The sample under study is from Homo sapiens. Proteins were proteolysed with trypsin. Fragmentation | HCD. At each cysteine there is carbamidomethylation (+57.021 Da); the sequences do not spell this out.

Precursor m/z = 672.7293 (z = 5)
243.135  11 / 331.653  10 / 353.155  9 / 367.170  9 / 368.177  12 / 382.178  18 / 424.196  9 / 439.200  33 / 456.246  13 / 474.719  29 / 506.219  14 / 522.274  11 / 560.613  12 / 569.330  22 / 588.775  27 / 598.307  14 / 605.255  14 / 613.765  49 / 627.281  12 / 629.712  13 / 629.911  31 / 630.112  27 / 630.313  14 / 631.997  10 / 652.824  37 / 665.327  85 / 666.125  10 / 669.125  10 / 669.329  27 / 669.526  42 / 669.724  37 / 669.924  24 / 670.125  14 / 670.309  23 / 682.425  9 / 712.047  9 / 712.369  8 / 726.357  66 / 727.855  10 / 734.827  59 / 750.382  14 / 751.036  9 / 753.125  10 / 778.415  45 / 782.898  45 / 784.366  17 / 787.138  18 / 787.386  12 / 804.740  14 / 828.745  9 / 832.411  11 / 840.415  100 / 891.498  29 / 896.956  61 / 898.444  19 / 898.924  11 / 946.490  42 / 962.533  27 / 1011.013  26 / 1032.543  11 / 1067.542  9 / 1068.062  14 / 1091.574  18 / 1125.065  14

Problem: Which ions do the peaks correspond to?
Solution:
y9^2+ 588.775
y10^2+ 652.824
y11^2+ 726.357
y12^2+ 782.898
y12^3+ 522.274
y13^2+ 840.415
y13^3+ 560.613
y14^2+ 896.956
y14^3+ 598.307
y15^2+ 946.490
y16^2+ 1011.013
y17^2+ 1067.542
y17^3+ 712.047
y18^2+ 1125.065
y18^3+ 750.382
y19^3+ 804.740
y26^5+ 629.712
b3 353.155
b4 424.196
b7^2+ 382.178
b8^2+ 439.200
b9^2+ 474.719
b11^2+ 613.765
b12^2+ 670.309
b13^2+ 734.827
b14^2+ 784.366
b11-NH3^2+ 605.255
parent-H2O^5+ 669.125
parent-NH3^5+ 669.329
int LE 243.135
y26^5+ isotope 629.911
y26^5+ 2nd isotope 630.112
y26^5+ 3rd isotope 630.313
parent-NH3^5+ isotope 669.526
parent-NH3^5+ 2nd isotope 669.724
parent-NH3^5+ 3rd isotope 669.924

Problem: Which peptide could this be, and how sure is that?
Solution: NTHATTHNAYDLEVIDIFKIEREGECQR
Reliability: near certain